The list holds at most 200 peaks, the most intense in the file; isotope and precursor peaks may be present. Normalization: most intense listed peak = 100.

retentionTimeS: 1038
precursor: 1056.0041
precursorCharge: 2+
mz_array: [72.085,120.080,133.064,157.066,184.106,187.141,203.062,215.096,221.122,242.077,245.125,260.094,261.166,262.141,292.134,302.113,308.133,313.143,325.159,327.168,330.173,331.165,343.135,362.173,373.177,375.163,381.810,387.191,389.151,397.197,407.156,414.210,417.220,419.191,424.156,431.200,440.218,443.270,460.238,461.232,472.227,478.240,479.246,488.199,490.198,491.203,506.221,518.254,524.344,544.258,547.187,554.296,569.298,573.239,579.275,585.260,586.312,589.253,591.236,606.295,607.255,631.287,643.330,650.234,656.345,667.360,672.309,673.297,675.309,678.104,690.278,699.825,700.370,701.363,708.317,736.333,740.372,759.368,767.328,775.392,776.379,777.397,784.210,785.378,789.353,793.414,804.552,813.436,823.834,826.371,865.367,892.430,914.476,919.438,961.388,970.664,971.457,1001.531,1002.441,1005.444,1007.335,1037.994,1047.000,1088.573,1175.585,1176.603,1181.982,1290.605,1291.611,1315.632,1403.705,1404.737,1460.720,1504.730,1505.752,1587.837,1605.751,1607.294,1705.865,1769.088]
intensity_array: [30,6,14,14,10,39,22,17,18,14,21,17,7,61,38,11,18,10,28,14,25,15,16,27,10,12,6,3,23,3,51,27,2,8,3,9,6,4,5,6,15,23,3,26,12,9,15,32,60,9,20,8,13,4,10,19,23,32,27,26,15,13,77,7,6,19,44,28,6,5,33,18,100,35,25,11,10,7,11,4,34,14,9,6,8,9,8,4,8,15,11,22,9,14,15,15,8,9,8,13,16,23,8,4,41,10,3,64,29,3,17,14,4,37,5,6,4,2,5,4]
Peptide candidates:
1. FGSDVTTIDSSSTIGGPNIDK, probability 99%
PTMs: none | Precursor error: -6.1 ppm | Backbone bonds with an ion: 15 of 20 | Organism: Apis mellifera | Precursor neutral mass: 2109.994 Da
Fragment ions:
120.080  F immonium
262.141  y2
292.134  b3
389.151  b4-H2O
407.156  b4
440.218  int PNID
472.227  y4-NH3
488.199  b5-H2O
506.221  b5
569.298  y5-NH3
579.275  y12-H2O++
586.312  y5
589.253  b6-H2O
607.255  b6
643.330  y6
700.370  y7
701.363  y7 13C
708.317  b7
813.436  y8
914.476  y9
1001.531  y10
1005.444  b10-H2O
1047.000  prec-H2O++
1088.573  y11
1175.585  y12
1176.603  y12 13C
1290.605  y13
1291.611  y13 13C
1403.705  y14
1504.730  y15
1505.752  y15 13C
1587.837  y16-H2O
1605.751  y16

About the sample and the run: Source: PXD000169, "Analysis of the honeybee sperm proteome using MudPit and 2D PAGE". Taxon: Apis mellifera. Conditions of this sample: material: sperm; time: adult male, 2-3 weeks after emergence; method: MudPIT, strong cation exchange then C18, Agilent QTOF. The protease here was trypsin.